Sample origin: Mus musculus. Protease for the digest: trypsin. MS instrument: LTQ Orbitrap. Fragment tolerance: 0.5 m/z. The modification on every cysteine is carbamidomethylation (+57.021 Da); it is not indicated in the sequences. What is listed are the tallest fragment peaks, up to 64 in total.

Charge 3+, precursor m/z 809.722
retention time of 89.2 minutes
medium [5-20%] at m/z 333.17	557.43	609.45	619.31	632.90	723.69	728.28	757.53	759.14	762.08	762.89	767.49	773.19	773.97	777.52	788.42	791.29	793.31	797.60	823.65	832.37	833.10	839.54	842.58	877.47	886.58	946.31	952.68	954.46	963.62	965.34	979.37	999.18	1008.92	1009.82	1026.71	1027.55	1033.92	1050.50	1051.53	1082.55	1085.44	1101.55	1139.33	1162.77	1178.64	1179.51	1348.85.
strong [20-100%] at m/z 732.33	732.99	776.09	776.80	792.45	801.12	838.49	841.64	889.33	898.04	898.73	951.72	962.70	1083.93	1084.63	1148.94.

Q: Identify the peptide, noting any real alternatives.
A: MEDQELMSPEHTLETVSFLGK[Label:13C(6)]
Certainty: 99%
Could also be: n/a

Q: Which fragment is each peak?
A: y5 = 557.43; y11++ = 619.31; b6-H2O = 728.28; y13++ = 732.33; y7 = 757.53; y14++ = 776.09; y15++ = 841.64; b7 = 877.47; y8 or b15++ = 886.58; y16++ = 898.04; y17++ = 962.70; b17++ = 979.37; y18++ = 1026.71; y19++ = 1083.93; y20++ = 1148.94

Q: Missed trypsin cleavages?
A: The peptide contains none.